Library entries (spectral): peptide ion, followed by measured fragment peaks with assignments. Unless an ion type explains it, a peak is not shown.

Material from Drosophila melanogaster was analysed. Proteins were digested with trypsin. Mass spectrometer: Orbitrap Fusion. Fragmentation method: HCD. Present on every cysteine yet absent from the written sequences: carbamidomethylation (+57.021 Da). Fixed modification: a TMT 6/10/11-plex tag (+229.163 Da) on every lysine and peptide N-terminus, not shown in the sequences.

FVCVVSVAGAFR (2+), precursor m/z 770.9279
120.081 : 40 Imm-F
158.093 : 12 y1-NH3
175.119 : 34 y1
230.170 : 100 intact tag
349.243 : 16 a1
359.175 : 12 VCV internal
377.239 : 33 b1
476.307 : 15 b2
636.339 : 16 b3
735.403 : 17 b4
921.508 : 13 b6
1065.551 : 24 y10
1164.619 : 34 y11
Match probability: 99%

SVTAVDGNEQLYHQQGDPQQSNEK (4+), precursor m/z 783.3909
110.071 : 59 Imm-H
198.124 : 15 PQ-CO internal
226.118 : 65 PQ internal
230.170 : 86 intact tag
266.123 : 31 HQ internal
301.128 : 12 YH internal
317.202 : 12 b1
376.274 : 62 y1
416.271 : 19 b2
429.190 : 18 YHQ internal
487.309 : 18 y2-H2O
505.318 : 33 y2
517.319 : 34 b3
588.355 : 76 b4
619.361 : 41 y3
687.422 : 55 b5
689.364 : 23 y4-NH3
706.392 : 100 y4
802.450 : 63 b6
834.450 : 42 y5
859.469 : 21 b7
1036.496 : 56 b17++
1102.557 : 24 b9
1230.616 : 32 b10
1343.693 : 22 b11
1506.756 : 41 b12
Match probability: 99%

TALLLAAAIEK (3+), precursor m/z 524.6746
214.118 : 8 AAA internal
230.170 : 23 intact tag
376.275 : 21 y1
402.255 : 13 b2
505.318 : 64 y2
515.339 : 45 b3
618.403 : 30 y3
628.422 : 100 b4
689.437 : 13 y4
741.507 : 48 b5
812.544 : 20 b6
Match probability: 98%